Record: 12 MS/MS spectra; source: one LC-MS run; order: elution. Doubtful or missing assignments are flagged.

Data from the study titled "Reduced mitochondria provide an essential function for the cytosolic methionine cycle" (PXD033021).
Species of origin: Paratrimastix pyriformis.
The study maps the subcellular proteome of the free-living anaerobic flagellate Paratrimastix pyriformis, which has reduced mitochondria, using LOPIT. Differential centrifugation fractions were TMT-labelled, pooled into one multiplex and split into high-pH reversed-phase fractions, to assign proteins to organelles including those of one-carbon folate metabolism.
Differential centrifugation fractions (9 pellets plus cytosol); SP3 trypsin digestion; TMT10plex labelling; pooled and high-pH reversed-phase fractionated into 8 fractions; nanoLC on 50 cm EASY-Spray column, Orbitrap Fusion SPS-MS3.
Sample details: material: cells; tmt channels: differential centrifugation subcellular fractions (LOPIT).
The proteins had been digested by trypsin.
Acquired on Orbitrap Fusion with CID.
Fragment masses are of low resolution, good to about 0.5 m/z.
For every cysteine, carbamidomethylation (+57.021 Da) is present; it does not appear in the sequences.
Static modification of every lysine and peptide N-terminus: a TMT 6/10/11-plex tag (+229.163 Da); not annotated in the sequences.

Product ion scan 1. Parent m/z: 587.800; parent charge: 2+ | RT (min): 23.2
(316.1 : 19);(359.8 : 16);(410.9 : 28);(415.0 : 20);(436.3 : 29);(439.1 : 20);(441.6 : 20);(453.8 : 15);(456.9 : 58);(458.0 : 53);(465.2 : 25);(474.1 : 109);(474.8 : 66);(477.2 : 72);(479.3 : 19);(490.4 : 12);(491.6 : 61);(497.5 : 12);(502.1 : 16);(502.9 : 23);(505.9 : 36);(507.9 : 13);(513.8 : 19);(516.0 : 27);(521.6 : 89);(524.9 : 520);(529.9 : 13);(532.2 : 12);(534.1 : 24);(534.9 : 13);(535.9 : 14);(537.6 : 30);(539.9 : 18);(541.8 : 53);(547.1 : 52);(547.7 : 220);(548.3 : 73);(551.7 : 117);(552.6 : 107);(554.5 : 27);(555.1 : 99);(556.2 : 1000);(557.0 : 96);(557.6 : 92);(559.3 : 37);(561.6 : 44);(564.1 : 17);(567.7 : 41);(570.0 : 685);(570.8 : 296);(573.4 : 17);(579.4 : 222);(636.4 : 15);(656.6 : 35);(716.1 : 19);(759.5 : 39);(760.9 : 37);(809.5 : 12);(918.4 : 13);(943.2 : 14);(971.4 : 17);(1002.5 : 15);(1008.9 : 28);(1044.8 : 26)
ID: no peptide assigned

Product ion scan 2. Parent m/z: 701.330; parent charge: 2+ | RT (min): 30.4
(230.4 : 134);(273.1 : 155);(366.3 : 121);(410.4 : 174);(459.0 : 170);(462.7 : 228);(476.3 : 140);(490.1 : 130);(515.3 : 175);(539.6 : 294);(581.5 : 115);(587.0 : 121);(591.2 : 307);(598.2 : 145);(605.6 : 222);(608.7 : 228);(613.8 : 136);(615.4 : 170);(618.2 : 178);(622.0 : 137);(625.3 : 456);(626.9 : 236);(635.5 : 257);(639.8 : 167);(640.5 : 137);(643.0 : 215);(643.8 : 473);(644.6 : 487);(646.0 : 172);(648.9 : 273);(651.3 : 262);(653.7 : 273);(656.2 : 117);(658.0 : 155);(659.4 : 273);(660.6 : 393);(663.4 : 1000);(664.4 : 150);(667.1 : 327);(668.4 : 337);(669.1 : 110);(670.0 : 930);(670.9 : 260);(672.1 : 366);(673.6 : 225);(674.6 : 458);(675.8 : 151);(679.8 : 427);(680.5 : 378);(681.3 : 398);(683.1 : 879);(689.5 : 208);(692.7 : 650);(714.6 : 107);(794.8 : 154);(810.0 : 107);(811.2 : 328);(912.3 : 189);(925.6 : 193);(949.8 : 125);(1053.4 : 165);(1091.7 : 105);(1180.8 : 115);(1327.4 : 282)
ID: unassigned

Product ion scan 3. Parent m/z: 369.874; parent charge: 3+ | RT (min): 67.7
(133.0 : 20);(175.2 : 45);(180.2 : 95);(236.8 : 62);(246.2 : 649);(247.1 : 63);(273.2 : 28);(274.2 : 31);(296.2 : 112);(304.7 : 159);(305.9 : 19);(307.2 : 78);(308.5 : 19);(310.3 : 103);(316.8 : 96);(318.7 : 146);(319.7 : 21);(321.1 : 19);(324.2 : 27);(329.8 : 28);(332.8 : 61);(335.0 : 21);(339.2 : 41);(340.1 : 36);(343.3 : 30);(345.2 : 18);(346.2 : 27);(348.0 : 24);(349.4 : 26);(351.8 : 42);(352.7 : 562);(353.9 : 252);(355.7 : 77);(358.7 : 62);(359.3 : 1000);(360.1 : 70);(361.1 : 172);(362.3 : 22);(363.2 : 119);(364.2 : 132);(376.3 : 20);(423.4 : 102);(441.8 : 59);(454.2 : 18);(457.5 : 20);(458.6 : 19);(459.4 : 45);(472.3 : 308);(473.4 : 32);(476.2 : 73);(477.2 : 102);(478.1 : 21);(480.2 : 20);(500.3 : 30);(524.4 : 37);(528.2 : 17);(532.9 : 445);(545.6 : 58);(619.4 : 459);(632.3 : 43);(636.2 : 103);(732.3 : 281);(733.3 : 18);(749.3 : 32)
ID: no reliable match

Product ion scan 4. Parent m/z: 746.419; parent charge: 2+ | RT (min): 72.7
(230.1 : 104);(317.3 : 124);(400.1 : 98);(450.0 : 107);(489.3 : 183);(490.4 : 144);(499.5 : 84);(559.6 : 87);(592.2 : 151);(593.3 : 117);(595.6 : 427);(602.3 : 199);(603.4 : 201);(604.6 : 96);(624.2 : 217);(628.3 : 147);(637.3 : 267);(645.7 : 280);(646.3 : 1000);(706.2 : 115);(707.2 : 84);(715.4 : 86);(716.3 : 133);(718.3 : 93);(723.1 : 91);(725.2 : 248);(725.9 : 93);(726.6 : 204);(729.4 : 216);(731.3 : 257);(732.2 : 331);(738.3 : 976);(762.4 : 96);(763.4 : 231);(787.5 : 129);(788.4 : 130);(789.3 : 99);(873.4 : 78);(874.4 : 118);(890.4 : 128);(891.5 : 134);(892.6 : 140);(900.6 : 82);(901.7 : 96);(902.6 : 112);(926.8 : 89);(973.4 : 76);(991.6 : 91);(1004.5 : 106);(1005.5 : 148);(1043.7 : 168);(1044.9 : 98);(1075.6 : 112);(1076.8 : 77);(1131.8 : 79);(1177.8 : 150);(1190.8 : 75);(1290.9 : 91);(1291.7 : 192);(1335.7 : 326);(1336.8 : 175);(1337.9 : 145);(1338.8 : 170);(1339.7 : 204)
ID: STAIQGLAASTSR
Posterior probability: 85%
Fragment annotation: b1 (317.3), b2-H2O (400.1), y4 (450.0), b3 (489.3), y6 (592.2), b4 (602.3), precursor-NH3²⁺ (738.3), y8 (762.4), b6 (787.5), y9-NH3 (873.4), y9 (890.4), b7 (900.6)

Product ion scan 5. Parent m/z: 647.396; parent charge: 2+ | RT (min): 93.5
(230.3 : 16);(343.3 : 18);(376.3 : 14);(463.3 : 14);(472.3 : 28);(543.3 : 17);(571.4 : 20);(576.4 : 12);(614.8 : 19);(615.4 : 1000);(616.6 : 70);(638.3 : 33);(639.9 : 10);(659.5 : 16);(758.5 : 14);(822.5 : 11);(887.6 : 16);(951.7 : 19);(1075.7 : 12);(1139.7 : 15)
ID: IEVM[Oxidation]LSK
Posterior probability: 90%
Fragment annotation: y1 (376.3), b2 (472.3), b3 (571.4), y3 (576.4), precursor-H2O²⁺ (638.3)

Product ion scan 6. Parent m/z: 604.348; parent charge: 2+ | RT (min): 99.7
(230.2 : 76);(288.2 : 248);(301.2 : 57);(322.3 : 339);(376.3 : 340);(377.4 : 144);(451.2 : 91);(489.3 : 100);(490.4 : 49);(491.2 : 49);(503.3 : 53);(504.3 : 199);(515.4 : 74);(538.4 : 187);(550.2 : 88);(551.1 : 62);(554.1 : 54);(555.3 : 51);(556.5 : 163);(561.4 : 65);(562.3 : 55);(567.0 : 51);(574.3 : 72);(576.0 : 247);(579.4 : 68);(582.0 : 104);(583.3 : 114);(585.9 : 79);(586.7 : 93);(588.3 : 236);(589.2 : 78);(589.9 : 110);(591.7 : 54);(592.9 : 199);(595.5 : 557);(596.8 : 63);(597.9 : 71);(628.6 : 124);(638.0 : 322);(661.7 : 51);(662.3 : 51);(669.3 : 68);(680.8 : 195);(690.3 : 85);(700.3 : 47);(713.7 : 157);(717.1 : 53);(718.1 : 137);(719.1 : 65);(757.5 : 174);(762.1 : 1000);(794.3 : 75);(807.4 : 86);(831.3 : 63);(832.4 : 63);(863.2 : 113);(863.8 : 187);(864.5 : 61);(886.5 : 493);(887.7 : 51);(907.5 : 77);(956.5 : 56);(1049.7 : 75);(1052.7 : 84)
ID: ALTLEEFR
Posterior probability: 80%
Fragment annotation: b1 (301.2), y2 (322.3), y3 (451.2), b3 (515.4), precursor-H2O²⁺ (595.5), b4 (628.6), b5 (757.5), b6 (886.5), y7 (907.5)

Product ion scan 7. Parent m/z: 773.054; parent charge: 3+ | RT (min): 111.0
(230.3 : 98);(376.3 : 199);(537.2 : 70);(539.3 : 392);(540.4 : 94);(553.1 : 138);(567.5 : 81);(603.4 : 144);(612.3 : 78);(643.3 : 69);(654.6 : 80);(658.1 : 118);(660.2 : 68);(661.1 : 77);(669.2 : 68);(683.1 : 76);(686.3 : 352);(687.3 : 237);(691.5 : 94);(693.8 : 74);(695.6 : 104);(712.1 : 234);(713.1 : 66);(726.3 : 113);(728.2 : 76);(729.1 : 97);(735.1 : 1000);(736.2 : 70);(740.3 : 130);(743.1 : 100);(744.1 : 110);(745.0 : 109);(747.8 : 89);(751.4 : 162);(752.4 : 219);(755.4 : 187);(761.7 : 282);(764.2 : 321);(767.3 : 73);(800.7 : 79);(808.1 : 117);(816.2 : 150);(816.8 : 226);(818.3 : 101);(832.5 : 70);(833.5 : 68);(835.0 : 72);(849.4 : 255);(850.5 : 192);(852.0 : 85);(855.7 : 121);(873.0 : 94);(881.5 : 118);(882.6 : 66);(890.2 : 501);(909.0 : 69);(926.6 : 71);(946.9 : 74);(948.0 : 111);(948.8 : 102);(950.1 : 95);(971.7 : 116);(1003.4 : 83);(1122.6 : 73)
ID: VVCCTTTATNMYFYK
Posterior probability: 90%
Fragment annotation: y1 (376.3), y2 (539.3), y2 13C (540.4), b9-H2O²⁺ (603.4), b9²⁺ (612.3), y3 (686.3), y10²⁺ or b11²⁺ (735.1), precursor-H2O³⁺ (767.3), b12²⁺ (816.8), y4-NH3 (832.5), y4 or b5 (849.4), b13²⁺ (890.2), b14²⁺ (971.7), b8 (1122.6)

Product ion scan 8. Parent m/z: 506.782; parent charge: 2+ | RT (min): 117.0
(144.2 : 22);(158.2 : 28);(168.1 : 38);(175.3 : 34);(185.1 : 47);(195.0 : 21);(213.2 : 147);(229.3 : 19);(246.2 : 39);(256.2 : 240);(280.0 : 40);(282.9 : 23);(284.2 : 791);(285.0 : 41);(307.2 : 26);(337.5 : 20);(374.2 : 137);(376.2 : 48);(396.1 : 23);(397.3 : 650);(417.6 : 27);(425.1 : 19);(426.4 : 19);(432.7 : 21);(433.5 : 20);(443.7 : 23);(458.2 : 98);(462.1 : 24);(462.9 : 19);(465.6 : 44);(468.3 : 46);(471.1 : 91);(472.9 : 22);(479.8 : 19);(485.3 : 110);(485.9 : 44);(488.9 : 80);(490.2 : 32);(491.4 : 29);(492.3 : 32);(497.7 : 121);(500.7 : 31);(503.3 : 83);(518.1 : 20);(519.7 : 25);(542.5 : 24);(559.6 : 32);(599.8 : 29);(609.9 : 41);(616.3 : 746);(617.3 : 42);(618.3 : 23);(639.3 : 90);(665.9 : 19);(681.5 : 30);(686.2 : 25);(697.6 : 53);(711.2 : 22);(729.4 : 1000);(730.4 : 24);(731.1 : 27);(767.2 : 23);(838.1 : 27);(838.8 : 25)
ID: no reliable match

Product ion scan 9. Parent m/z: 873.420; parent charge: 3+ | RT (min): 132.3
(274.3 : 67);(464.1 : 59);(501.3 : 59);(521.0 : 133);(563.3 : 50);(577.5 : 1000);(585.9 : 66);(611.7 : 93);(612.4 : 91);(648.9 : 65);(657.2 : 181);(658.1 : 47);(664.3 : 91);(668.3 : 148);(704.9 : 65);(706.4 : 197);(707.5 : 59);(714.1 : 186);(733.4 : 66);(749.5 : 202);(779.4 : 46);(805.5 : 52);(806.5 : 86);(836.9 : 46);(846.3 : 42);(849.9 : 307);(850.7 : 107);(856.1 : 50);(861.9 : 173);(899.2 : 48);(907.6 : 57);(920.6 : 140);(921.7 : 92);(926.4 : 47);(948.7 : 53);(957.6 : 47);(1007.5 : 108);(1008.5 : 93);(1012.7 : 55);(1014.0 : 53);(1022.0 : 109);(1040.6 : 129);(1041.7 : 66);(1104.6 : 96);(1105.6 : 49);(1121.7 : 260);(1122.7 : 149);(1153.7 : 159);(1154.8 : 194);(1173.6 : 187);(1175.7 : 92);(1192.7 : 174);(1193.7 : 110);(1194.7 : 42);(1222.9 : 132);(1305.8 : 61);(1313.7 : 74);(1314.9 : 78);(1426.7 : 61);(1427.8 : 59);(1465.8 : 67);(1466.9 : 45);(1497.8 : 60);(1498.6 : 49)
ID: no reliable match

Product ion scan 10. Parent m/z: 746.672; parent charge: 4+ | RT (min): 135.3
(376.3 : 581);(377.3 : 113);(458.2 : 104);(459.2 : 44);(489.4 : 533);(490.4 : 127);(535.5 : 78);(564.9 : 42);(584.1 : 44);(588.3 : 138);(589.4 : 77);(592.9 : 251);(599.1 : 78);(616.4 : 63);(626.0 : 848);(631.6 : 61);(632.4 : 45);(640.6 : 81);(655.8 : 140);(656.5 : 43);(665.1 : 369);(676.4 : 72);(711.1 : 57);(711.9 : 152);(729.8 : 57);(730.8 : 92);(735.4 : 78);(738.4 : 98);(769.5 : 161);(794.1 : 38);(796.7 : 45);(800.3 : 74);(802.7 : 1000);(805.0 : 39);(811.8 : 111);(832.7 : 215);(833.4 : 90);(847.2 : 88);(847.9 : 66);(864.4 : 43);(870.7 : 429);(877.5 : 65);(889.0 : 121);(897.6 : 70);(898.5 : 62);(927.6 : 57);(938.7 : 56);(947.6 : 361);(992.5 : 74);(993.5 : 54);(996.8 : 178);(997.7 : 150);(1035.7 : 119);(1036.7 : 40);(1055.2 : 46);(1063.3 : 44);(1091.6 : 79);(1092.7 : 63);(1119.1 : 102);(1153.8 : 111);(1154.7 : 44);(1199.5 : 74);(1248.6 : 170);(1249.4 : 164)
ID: RGAPAPQTGTLAASLATVVDECVLK
Posterior probability: 98%
Fragment annotation: y1 (376.3), y1 13C (377.3), y2 (489.4), y2 13C (490.4), b10²⁺ (584.1), y3 (588.3), b11²⁺ (640.6), y11²⁺ (738.4), b15-H2O²⁺ (802.7), b15²⁺ (811.8), b16²⁺ (847.2), y5 (877.5), b17-NH3²⁺ or b17-H2O²⁺ (889.0), b17²⁺ (897.6), y6 (992.5), y6 13C (993.5), b19²⁺ (996.8), y7 (1091.6), y7 13C (1092.7), b23²⁺ (1248.6)

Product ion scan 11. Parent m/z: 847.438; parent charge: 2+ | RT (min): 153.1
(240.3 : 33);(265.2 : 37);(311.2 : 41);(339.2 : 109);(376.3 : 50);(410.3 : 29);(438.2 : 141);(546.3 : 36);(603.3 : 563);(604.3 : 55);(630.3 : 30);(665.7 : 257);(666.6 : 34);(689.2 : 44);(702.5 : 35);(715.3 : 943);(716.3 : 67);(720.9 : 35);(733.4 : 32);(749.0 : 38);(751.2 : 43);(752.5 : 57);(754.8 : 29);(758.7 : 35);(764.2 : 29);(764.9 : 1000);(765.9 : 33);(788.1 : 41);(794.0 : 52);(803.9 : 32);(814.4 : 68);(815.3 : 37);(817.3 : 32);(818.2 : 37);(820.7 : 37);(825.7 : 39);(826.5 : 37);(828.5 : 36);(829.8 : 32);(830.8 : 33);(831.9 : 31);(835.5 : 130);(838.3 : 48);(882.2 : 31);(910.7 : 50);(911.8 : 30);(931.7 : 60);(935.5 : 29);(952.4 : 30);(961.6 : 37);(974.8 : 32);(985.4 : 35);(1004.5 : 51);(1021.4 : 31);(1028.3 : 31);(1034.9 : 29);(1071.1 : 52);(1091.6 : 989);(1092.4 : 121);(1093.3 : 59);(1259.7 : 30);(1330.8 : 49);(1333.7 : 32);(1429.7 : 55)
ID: unidentified

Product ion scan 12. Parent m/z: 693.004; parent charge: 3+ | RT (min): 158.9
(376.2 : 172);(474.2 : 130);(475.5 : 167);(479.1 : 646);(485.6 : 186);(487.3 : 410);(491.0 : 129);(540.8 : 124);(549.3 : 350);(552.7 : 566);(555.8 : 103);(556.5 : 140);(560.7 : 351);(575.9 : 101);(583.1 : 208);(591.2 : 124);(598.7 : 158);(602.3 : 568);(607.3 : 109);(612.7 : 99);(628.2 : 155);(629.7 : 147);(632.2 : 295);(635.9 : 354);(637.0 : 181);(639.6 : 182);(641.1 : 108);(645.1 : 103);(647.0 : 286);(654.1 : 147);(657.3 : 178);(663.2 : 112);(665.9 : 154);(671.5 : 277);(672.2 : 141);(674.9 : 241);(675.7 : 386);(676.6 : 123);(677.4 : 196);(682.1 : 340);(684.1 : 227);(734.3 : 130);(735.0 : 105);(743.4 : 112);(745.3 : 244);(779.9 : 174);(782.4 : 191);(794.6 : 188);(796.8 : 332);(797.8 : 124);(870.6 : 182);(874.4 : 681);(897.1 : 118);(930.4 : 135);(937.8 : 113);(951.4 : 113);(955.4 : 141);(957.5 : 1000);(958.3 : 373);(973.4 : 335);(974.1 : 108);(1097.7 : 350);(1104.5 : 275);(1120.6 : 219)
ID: AEEWEVM[Oxidation]PDLFFYR
Posterior probability: 90%
Fragment annotation: y7²⁺ (479.1), y8²⁺ (552.7), b7²⁺ (560.7), y9²⁺ (602.3), y4 (632.2), y5 or b4 (745.3), b11²⁺ (796.8), b12²⁺ (870.6), b5 (874.4), b6-H2O (955.4), y7 (957.5), y7 13C (958.3), b6 (973.4), y8 (1104.5)